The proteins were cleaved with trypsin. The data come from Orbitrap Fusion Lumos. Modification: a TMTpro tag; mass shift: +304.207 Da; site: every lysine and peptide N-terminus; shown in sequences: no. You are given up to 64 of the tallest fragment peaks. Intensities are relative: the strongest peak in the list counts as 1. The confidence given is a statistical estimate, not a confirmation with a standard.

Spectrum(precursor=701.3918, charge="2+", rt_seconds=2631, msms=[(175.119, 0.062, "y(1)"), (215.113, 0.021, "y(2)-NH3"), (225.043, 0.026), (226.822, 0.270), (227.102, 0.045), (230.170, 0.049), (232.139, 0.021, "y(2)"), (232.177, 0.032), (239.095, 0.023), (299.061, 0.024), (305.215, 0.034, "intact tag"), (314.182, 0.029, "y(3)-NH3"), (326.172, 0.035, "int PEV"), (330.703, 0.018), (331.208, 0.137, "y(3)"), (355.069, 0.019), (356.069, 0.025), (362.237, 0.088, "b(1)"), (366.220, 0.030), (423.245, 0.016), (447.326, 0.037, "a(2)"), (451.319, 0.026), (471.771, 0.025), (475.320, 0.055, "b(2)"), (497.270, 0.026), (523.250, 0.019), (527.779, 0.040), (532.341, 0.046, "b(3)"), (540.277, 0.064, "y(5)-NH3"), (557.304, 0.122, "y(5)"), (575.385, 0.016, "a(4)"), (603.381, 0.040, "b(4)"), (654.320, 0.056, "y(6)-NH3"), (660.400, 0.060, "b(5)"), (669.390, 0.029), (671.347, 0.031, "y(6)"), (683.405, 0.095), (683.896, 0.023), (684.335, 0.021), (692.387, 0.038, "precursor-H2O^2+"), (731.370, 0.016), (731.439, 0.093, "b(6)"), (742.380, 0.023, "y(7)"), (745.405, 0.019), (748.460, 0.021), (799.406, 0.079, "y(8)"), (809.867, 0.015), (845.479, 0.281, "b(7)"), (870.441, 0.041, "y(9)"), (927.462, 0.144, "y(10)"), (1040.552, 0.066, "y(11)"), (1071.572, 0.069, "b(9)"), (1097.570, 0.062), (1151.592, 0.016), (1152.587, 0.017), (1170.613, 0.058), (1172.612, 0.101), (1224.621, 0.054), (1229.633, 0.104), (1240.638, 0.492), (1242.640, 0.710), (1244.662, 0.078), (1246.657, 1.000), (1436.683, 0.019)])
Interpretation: GLGAGANPEVGR, probability 0.99
Modifications: only the fixed ones
Chemical formula: C53[13C]7H101N17[15N]2O19
Monoisotopic mass: 1400.7697 Da
Explained intensity: 33%
Bonds covered: 10 of 11
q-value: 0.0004
Stretches of unproven order: P8-E9